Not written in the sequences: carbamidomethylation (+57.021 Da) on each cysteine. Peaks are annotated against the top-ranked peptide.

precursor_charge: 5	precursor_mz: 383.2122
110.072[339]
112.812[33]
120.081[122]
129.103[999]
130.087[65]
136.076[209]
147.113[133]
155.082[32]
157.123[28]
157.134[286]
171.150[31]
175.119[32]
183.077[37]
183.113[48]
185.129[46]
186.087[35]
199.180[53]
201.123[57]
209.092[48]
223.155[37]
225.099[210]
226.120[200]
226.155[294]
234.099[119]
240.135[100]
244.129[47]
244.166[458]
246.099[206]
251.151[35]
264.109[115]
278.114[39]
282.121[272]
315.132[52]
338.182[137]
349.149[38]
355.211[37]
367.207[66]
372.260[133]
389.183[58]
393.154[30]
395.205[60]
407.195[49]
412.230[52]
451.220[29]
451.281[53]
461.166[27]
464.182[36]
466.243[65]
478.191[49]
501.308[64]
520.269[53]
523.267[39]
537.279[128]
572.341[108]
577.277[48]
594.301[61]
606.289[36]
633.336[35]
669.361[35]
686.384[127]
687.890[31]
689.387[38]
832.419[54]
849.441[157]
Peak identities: 147.113 -> y1 +K, 244.166 -> y2 +P, 372.260 -> y3 +K, 501.308 -> y4 +E, 572.341 -> y5 +A, 686.384 -> y6 +N, 849.441 -> y7 +Y, 282.121 -> b3 +GSH, 395.205 -> b4 +I, 523.267 -> b5 +Q, 594.301 -> b6 +A, 129.103 -> y1-H2O, 130.087 -> y1-NH3, 226.155 -> y2-H2O, 669.361 -> y6-NH3, 832.419 -> y7-NH3, 264.109 -> b3-H2O, 577.277 -> b6-NH3, 367.207 -> a4, 315.132 -> internal NAE, 338.182 -> internal SHI, 349.149 -> internal YNA, 407.195 -> internal DKY, 466.243 -> internal SHIQ, 478.191 -> internal YNAE, 110.072 -> immonium H, 136.076 -> immonium Y
Assignment: GSHIQALLDKYNAEKPK
Conf.: confident
Chemical formula: C85H138N24O26
Monoisotopic mass: 1911.0214 Da
Error: +1.7 ppm
Matched intensity: 63%
Protein match: Catalase (CAT, P04040)

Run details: The sample originates from Homo sapiens. The fragmentation method was HCD.